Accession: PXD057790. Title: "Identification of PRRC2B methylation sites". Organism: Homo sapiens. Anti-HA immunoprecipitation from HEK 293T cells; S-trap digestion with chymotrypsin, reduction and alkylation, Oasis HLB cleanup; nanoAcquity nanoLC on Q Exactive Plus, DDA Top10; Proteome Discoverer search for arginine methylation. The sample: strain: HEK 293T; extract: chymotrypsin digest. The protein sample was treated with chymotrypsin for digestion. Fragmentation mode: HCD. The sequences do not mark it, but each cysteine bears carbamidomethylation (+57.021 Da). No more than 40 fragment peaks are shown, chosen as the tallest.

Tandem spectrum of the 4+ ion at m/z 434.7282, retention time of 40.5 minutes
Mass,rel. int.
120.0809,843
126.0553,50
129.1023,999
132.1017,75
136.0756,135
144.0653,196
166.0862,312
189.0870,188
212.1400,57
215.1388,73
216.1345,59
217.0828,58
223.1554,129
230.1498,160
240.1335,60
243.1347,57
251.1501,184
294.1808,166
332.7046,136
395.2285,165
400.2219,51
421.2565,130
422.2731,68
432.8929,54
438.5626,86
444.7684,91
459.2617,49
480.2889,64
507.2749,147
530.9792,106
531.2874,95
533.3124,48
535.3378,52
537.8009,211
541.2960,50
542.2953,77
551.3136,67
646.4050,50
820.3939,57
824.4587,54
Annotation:
m/z 166.0862: y1 +F
m/z 294.1808: y2 +K
m/z 395.2285: y3 +T
m/z 542.2953: y4 +F
m/z 820.3939: y6 +DY
m/z 531.2874: y8²⁺ +LK
m/z 507.2749: y12³⁺
m/z 217.0828: b2 +DT
m/z 189.0870: a2
m/z 120.0809: immonium F
m/z 136.0756: immonium Y
Possible sequences:
  DTSKKDLKDYFTKF, near certain, 99%
PTMs: none; Molecular formula: C80H122N18O25; Calculated mass: 1734.8829 Da; Mass error: +0.5 ppm; Bonds covered: 7 of 13; Protein match: Heterogeneous nuclear ribonucleoprotein A/B (HNRNPAB, Q99729); Location: 79-92; Organism: Homo sapiens; Measured neutral mass: 1734.884 Da